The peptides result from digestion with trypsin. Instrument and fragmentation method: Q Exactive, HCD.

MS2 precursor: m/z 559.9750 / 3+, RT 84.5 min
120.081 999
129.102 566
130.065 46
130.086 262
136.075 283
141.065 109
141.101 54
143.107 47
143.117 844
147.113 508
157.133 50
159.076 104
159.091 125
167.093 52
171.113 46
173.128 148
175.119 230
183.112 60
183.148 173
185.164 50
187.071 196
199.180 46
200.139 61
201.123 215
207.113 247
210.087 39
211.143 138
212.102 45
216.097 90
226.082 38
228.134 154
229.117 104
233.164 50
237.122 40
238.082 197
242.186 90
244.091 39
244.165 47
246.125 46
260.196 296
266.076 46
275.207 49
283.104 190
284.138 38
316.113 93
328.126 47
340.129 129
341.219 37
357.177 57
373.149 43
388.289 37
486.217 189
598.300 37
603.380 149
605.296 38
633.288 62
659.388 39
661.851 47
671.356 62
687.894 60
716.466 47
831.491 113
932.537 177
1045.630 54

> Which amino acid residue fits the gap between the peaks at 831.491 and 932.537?
The distance between the peaks is 101.046, which fits the residue mass of threonine (T), 101.048.

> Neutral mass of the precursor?
1676.903 Da, the result of (m/z minus 1.00728) times 3.

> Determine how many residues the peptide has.
It contains 14 residues.

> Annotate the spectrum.
m/z 147.113: y1 +K
m/z 275.207: y2 +K
m/z 388.289: y3 +L
m/z 603.380: y5 +SQ
m/z 716.466: y6 +L
m/z 831.491: y7 +D
m/z 932.537: y8 +T
m/z 1045.630: y9 +L
m/z 171.113: b1 +[+57.0215]-I
m/z 228.134: b2 +G
m/z 357.177: b3 +E
m/z 486.217: b4 +E
m/z 633.288: b5 +F
m/z 129.102: y1-H2O
m/z 130.086: y1-NH3
m/z 143.117: a1
m/z 200.139: a2
m/z 605.296: a5
m/z 159.076: internal GE-CO
m/z 173.128: internal LS-CO
m/z 183.112: internal LS-H2O
m/z 187.071: internal GE
m/z 201.123: internal LS
m/z 216.097: internal SQ
m/z 229.117: internal DL
m/z 242.186: internal LK
m/z 316.113: internal GEE
m/z 120.081: imm(F)

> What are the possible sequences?
1. [+57.0215]-IGEEFLTDLSQLKK: probable

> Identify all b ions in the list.
b1, b2, b3, b4 and b5.

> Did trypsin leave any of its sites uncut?
Number missed: 1, directly after K13.